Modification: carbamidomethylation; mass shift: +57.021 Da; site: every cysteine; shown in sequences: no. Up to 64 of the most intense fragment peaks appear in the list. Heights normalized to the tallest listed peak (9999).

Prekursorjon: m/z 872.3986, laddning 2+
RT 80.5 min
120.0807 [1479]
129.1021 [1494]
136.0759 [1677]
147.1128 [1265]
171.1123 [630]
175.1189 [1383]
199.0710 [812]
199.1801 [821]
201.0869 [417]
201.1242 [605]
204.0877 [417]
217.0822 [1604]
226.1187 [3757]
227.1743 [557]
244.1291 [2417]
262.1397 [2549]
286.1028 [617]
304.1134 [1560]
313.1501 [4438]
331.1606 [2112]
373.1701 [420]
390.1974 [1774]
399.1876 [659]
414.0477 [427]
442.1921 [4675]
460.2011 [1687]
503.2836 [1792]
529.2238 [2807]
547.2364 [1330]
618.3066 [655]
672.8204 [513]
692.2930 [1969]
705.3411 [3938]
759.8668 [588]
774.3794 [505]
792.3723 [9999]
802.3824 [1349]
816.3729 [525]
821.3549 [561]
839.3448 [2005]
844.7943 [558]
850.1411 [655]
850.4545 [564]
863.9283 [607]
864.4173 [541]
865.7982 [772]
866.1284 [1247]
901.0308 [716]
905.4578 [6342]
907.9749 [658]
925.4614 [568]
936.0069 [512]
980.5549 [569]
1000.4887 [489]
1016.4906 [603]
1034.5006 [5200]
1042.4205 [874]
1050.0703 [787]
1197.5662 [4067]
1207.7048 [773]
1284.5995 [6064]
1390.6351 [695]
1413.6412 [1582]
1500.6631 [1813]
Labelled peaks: 147.1128 -> y1, 262.1397 -> y2, 390.1974 -> y3, 503.2836 -> y4, 618.3066 -> y5, 705.3411 -> y6, 792.3723 -> y7, 905.4578 -> y8, 1034.5006 -> y9, 1197.5662 -> y10, 1284.5995 -> y11, 1413.6412 -> y12, 1500.6631 -> y13, 244.1291 -> b2, 331.1606 -> b3, 460.2011 -> b4, 547.2364 -> b5, 839.3448 -> b7, 129.1021 -> y1-H2O, 373.1701 -> y3-NH3, 1016.4906 -> y9-H2O, 226.1187 -> b2-H2O, 313.1501 -> b3-H2O, 442.1921 -> b4-H2O, 529.2238 -> b5-H2O, 692.2930 -> b6-H2O, 199.0710 -> int SE-H2O, 201.1242 -> int LS, 217.0822 -> int SE, 286.1028 -> int SES-H2O, 304.1134 -> int SES, 136.0759 -> immonium Y
Assignment: [Carbamyl]-SLSESYELSSDLQDK - confident, 99%
Modified residues: carbamylation on the N-terminus | Share of listed intensity explained: 79% | Source protein: IQ motif and SEC7 domain-containing protein 1 (IQSEC1, Q6DN90) | Protein positions: 105-119 | Order taken from the database: S1-L2

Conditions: This sample is of Homo sapiens origin. The sample: strain: U2OS; treatment: hydroxyurea; time: 24 h; extract: His10-SUMO-2 conjugate purification (denaturing). The peptides result from digestion with trypsin. Precursors were fragmented using HCD.